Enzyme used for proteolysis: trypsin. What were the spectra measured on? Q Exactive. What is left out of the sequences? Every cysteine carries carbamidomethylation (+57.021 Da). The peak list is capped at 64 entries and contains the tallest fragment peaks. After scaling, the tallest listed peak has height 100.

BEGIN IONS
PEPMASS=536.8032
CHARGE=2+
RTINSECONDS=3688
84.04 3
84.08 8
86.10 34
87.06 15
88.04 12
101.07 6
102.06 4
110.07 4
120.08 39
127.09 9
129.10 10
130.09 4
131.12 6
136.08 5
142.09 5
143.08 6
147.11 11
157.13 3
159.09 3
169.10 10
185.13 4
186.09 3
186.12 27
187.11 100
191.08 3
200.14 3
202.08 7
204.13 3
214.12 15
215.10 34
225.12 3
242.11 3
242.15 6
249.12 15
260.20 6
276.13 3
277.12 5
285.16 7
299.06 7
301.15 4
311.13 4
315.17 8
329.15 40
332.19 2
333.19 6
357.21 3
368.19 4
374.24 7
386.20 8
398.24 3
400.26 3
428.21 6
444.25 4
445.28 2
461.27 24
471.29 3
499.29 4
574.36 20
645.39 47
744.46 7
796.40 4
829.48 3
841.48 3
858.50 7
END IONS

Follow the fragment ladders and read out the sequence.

The precursor ion at m/z 536.8032 carries charge 2+, so its neutral mass is 1071.592 Da.

y ladder, read from the C-terminal end, beginning with water plus a proton (19.018):
y1 147.11: +128.09 = K
y2 260.20: +113.09 = L/I
y3 374.24: +114.04 = N
y4 461.27: +87.03 = S
y5 574.36: +113.09 = L/I
y6 645.39: +71.03 = A
y7 744.46: +99.07 = V
y8 858.50: +114.04 = N
MH+ minus the last y ion: 214.10 = a gap that could be D + V

b ladder (N-terminus first), start = proton (1.007):
b2 215.10: +214.09 = a gap that could be D + V
b3 329.15: +114.05 = N
b4 428.21: +99.06 = V

So far the sequence reads (214.09 Da)NVALSNLK, with masses in place of the unread parts. Mass does not tell L from I, so L stands for either.

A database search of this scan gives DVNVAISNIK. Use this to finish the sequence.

The gap of 214.09 is DV, calculated 214.095.
The peptide's calculated mass is 1071.592 Da.

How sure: confident
Peak annotations:
- 187.11: a_2
- 645.39: y_6
- 329.15: b_3
- 86.10: immonium L/I
- 215.10: b_2
- 186.12: internal VN-CO
- 461.27: y_4
- 574.36: y_5
- 87.06: immonium N
- 214.12: internal VN
- 88.04: a_1
- 147.11: y_1
- 129.10: y_1-H2O
- 84.08: immonium K-NH3
- 315.17: internal ISN
- 386.20: internal AISN
- 858.50: y_8
- 202.08: internal SN
- 744.46: y_7
- 374.24: y_3
- 285.16: internal NVA
- 260.20: y_2
- 428.21: b_4
- 301.15: a_3
- 444.25: y_4-NH3
- 130.09: y_1-NH3
- 185.13: internal AI
- 311.13: b_3-H2O
- 157.13: internal AI-CO
- 357.21: y_3-NH3
- 841.48: y_8-NH3
- 398.24: internal NVAI